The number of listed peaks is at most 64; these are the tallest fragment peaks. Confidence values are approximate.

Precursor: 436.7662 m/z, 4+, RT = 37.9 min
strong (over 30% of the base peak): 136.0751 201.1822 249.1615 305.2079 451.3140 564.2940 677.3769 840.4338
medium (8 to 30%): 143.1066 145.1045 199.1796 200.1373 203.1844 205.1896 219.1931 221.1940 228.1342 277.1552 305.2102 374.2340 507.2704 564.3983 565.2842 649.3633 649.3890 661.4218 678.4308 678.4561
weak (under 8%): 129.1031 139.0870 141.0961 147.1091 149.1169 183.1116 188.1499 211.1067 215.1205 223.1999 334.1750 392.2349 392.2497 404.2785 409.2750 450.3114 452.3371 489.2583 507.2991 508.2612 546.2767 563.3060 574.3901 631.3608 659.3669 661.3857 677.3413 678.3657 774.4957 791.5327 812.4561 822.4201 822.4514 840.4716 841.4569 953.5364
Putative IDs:
1. [iTRAQ8plex]-SDGIYIINLK[iTRAQ8plex] | very high, 99%
Modifications: an iTRAQ 8-plex tag on the N-terminus and an iTRAQ 8-plex tag on K10; Chemical formula: C66[13C]14H134N18[15N]2O22; Calculated mass: 1743.0392 Da; Explained intensity: 59%; Protein match: Small ribosomal subunit protein uS2 (RPSA, A0ABI7WWY9); Species: Felis catus; Precursor neutral mass: 1743.036 Da; Order taken from the database: none
Fragment ions: Y immonium at 136.0751, internal IN-CO at 200.1373, internal IN at 228.1342, internal IY-CO at 249.1615, internal IY at 277.1552, intact tag at 305.2102, internal GIY at 334.1750, b1 at 392.2497, y1 at 451.3140, b2-H2O at 489.2583, b2 at 507.2704, b3-H2O at 546.2767, b3 at 564.2940, y2 at 564.3983, b4-H2O at 659.3669, y3-NH3 at 661.4218, b4 at 677.3769, y3 at 678.4561, y4-NH3 at 774.4957, y4 at 791.5327, b5-H2O at 822.4201, b5 at 840.4338, b6 at 953.5364

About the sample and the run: The sample was taken from Felis catus. Enzymatic digestion was performed using trypsin. Spectra were acquired on TripleTOF 5600.